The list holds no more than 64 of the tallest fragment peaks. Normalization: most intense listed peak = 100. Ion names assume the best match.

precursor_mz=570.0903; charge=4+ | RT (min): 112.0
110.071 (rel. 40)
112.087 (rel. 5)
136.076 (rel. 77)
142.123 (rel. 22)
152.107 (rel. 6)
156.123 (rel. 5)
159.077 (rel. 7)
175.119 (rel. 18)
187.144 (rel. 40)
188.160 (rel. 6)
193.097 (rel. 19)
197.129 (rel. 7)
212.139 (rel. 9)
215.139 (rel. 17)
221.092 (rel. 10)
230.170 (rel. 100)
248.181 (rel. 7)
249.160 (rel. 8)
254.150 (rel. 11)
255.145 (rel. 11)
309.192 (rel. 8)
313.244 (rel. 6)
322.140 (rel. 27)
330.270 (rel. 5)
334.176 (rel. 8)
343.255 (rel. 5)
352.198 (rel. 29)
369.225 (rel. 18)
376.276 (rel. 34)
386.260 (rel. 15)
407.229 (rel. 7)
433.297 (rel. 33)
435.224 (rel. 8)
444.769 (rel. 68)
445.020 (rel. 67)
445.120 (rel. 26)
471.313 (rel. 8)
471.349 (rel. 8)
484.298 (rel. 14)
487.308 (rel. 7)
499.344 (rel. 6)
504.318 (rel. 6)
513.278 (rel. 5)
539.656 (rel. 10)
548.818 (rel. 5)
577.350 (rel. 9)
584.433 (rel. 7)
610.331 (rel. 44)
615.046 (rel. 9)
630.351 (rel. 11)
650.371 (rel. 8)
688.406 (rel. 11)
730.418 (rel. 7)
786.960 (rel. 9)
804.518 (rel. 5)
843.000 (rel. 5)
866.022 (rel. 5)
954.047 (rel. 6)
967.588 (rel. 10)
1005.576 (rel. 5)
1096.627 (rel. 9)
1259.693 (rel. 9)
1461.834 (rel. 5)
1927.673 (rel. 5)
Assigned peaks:
- 175.119: y1 +R
- 369.225: y3 +PP
- 513.278: y5 +GS
- 610.331: y6 +P
- 967.588: y7 +K[+229.1629]
- 484.298: y7++
- 1096.627: y8 +E
- 548.818: y8++
- 1259.693: y9 +Y
- 630.351: y9++
- 539.656: y10+++ +K[+229.1629]
- 577.350: y11+++ +I
- 615.046: y12+++ +I
- 688.406: y14+++ +GY
- 215.139: b2 +IT
- 435.224: b4 +GY
- 255.145: y2-NH3
- 352.198: y3-NH3
- 197.129: b2-H2O
- 254.150: b3-H2O
- 187.144: a2
- 407.229: a4
- 322.140: int(TGY)
- 334.176: int(GYI)
- 584.433: int(IIK[+229.1629])
- 650.371: int(K[+229.1629]YE)
- 112.087: immonium R-NH3
- 136.076: immonium Y
- 230.170: cleaved tag
Best candidate: ITGYIIK[+229.1629]YEK[+229.1629]PGSPPR, 99%
Theoretical neutral mass: 2276.3298 Da; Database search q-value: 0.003; Source protein: Fibronectin (FN1, P02751); Position in protein: 2021-2036; Species: Homo sapiens; Residues the ladder does not order: I1-T2, G3-Y4, G12-S13

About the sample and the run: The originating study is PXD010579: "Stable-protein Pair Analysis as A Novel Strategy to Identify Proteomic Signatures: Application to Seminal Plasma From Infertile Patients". Sample source (organism): Homo sapiens. Protein cleavage by trypsin. The peptide ions were fragmented by HCD; the mass spectrometer was LTQ Orbitrap Velos.